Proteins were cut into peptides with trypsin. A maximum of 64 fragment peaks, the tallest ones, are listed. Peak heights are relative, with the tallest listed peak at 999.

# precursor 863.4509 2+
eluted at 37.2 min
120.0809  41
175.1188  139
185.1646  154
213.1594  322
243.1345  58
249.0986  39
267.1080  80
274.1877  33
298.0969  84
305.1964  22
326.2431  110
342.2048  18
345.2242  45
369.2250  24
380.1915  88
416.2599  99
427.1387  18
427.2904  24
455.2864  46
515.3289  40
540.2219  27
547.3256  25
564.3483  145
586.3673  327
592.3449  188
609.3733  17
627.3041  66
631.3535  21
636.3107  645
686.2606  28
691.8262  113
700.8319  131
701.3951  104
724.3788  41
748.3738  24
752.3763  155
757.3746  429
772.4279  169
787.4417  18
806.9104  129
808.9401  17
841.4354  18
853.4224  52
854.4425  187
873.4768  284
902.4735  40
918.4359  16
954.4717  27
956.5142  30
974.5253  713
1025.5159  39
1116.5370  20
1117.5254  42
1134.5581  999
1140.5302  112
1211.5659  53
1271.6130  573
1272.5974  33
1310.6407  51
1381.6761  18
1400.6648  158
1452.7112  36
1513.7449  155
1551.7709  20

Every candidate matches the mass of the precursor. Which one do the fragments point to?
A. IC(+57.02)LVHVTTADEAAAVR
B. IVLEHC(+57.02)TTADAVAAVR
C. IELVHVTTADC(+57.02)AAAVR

B (IVLEHC(+57.02)TTADAVAAVR). The number of matched b and y ions is 9 for A, 32 for B and 15 for C.

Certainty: 99%
Marked peaks:
- 175.12: y1
- 185.16: a2
- 213.16: b2
- 243.13: int LE
- 249.10: int EH-H2O
- 267.11: int EH
- 274.19: y2
- 298.10: int HC(+57.02)
- 326.24: b3
- 342.20: int VLE
- 345.22: y3
- 380.19: int LEH
- 416.26: y4
- 427.14: int EHC(+57.02)
- 427.29: a4
- 455.29: b4
- 515.33: y5
- 540.22: int LEHC(+57.02)
- 564.35: a5
- 586.37: y6
- 592.34: b5
- 627.30: y12-H2O^2+
- 636.31: y12^2+
- 691.83: y13-H2O^2+
- 700.83: y13^2+
- 701.40: y7
- 724.38: a6
- 748.37: y14-H2O^2+
- 752.38: b6
- 757.37: y14^2+
- 772.43: y8
- 806.91: y15^2+
- 853.42: b7
- 854.44: precursor-H2O^2+
- 873.48: y9
- 954.47: b8
- 956.51: y10-H2O
- 974.53: y10
- 1025.52: b9
- 1116.54: y11-H2O
- 1117.53: y11-NH3
- 1134.56: y11
- 1140.53: b10
- 1211.57: b11
- 1271.61: y12
- 1310.64: b12
- 1381.68: b13
- 1400.66: y13
- 1452.71: b14
- 1513.74: y14
- 1551.77: b15